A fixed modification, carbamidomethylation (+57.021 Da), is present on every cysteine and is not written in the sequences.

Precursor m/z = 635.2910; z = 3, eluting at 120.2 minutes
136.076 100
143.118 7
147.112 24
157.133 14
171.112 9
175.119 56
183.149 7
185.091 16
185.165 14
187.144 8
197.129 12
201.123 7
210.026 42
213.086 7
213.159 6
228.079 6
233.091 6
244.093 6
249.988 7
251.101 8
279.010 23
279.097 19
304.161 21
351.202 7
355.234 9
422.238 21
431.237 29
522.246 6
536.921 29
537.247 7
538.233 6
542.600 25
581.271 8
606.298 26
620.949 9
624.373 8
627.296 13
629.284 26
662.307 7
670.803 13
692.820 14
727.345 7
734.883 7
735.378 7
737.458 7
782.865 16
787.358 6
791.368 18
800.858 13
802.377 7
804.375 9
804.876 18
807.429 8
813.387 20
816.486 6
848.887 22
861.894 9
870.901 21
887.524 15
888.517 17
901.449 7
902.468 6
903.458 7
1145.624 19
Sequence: unknown
Observed mass: 1902.851 Da

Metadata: Protease: trypsin. Run on Q Exactive.